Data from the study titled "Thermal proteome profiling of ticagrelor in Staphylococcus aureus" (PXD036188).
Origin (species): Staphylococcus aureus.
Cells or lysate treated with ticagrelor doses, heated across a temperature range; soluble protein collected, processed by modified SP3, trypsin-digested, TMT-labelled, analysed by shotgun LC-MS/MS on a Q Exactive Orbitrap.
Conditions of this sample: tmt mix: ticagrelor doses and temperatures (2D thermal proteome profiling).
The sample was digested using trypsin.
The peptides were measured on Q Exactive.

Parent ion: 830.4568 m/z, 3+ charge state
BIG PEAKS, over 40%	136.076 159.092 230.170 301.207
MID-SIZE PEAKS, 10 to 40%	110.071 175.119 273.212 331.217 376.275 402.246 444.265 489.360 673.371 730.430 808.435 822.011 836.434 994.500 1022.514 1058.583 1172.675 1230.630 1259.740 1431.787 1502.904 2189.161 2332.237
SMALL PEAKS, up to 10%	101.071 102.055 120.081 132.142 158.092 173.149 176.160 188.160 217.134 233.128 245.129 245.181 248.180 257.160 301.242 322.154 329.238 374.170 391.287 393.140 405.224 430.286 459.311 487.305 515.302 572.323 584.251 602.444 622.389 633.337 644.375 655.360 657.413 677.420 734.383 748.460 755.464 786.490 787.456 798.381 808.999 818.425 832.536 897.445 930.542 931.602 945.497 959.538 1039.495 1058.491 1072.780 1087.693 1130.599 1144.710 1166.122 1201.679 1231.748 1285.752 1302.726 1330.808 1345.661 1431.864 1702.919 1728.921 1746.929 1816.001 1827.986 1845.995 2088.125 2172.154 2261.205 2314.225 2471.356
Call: [+229.1629]-APFEIK[+229.1629]DGDLDSVIEQVR - near certain
Mods: a TMT 6/10/11-plex tag on the N-terminus and a TMT 6/10/11-plex tag on K6
Elemental formula: C105[13C]8H183N25[15N]2O35
Calculated monoisotopic mass: 2488.3579 Da
Precursor mass error: -3.7 ppm
Intensity explained: 40%
Bond coverage: 11 of 17
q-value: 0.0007
From protein: Putative phosphoesterase ACR79_04485 (ACR79_04485, A0A0D6HVI7)
Protein's organism: Staphylococcus aureus
Neutral mass: 2488.349 Da
Order taken from the database: P2-E4, G8-D9, D11-S12, I14-E15, Q16-V17
Assigned peaks: y1 = 175.119, y3 = 402.246, y5 = 644.375, y8 = 945.497, y9 = 1058.583, y11 = 1230.630, y12 = 1345.661, y13 = 1702.919, y14 = 1816.001, y17 = 2189.161, b1 = 301.207, b5 = 787.456, b6 = 1144.710, b7 = 1259.740, b9 = 1431.787, b12 = 1746.929, b13 = 1845.995, b15 = 2088.125, y1-NH3 = 158.092, y2-NH3 = 257.160, y17-NH3 = 2172.154, b12-H2O = 1728.921, b13-H2O = 1827.986, a1 = 273.212, a7 = 1231.748, internal-PFE = 374.170, internal-PFEIK[+229.1629]D = 959.538, imm(Q) = 101.071, imm(E) = 102.055, imm(F) = 120.081, tag ion = 230.170